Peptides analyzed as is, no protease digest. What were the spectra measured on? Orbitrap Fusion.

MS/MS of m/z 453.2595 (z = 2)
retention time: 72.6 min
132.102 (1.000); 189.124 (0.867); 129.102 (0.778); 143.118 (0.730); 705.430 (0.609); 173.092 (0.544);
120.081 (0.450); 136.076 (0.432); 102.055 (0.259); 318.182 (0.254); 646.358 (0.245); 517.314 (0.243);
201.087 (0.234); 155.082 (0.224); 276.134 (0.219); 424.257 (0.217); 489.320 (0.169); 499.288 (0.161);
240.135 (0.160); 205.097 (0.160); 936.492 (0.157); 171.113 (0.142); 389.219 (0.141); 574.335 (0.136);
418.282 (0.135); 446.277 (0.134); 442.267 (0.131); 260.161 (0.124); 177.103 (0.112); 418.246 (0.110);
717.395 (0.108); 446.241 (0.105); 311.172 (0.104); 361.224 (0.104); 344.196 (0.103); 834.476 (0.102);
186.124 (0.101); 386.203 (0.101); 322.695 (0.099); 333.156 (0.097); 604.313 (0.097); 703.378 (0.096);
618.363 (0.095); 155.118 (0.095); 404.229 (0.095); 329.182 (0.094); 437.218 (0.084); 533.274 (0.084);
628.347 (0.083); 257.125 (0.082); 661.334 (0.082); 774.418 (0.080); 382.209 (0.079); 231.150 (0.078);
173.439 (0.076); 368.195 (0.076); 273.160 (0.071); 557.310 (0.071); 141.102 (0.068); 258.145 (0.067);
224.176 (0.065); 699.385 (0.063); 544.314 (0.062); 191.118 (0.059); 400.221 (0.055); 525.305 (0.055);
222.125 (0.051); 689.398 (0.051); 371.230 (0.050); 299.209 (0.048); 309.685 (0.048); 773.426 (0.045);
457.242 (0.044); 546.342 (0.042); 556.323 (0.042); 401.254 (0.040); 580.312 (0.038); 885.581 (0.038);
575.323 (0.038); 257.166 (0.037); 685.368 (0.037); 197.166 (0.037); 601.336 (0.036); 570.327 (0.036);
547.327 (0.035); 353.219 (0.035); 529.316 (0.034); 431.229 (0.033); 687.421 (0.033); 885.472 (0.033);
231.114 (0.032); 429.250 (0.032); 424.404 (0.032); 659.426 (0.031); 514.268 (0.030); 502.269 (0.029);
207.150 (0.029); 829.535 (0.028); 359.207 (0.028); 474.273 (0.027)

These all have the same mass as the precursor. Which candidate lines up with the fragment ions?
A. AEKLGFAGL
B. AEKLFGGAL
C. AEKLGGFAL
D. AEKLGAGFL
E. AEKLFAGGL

Answer: A
Matched b and y fragment ions: 13 for A, 11 for B, 10 for C, 10 for D and 11 for E.

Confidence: 99%
Peak annotations:
- y1, 132.102
- y2, 189.124
- y7, 705.430
- a2, 173.092
- immonium F, 120.081
- immonium E, 102.055
- internal LGF, 318.182
- b6, 646.358
- b2, 201.087
- internal GFA, 276.134
- b4-H2O, 424.257
- b5, 499.288
- y2-H2O, 171.113
- y4-H2O, 389.219
- internal KLGF, 446.277
- b4, 442.267
- y3, 260.161
- b7, 717.395
- b3-H2O, 311.172
- y8, 834.476
- internal GFAG, 333.156
- a6, 618.363
- b3, 329.182
- b6-H2O, 628.347
- b8, 774.418
- b7-H2O, 699.385
- a7, 689.398
- internal EKL, 371.230
- internal KLG, 299.209
- y7++, 353.219